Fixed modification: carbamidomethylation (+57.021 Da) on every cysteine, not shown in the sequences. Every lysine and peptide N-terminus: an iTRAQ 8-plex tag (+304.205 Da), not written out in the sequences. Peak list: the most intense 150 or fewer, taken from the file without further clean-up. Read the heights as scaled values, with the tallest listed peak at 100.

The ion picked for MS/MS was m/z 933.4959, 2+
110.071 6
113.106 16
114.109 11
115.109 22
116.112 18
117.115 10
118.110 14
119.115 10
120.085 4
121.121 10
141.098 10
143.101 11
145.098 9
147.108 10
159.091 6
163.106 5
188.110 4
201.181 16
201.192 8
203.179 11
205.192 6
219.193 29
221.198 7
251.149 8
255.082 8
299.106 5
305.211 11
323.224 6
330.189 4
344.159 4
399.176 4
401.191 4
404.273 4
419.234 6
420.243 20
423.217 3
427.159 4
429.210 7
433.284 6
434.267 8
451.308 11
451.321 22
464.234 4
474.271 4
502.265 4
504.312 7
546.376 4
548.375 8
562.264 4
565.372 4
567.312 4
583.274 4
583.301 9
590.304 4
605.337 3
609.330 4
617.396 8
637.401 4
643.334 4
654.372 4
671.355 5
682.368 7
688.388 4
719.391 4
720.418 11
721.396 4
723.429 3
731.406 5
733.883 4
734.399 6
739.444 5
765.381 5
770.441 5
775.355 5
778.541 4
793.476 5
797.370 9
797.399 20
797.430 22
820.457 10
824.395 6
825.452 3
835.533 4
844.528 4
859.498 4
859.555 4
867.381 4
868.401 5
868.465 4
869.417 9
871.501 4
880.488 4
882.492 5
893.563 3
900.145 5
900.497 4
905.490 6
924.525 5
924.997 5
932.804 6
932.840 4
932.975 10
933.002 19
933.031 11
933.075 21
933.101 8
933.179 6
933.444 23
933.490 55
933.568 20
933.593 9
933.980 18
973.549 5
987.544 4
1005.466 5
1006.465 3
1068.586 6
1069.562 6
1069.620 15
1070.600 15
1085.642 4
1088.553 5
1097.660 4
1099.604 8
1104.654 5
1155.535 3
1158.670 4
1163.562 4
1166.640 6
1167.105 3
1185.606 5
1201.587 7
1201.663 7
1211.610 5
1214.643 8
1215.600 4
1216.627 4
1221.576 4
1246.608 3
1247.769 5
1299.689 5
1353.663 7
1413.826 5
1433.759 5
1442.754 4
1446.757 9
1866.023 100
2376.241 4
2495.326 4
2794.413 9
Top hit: DYVDPSFTWK 90%
Calculated mass: 1864.9821 Da | Observed mass: 1864.977 Da | Order not shown by the fragments: P5-T8
Labelled peaks:
reporter ion 113.106
reporter ion 114.109
reporter ion 115.109
reporter ion 116.112
reporter ion 117.115
reporter ion 118.110
reporter ion 119.115
reporter ion 121.121
imm W 159.091
b1 420.243
y1 451.321
b2 583.301
y2 637.401
a3 654.372
b3 682.368
b4 797.399
parent-NH3++ 924.997
y6 1069.620
y7-H2O 1166.640
b8-H2O 1211.610
y9 1446.757

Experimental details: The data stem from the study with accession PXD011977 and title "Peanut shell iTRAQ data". The sample was taken from Arachis hypogaea. Sample details: run type: fraction series; material: shell; extract: high-pH reversed-phase peptide fraction; itraq channels: mixed treatment conditions. The peptides result from digestion with trypsin. Data were collected on TripleTOF 5600.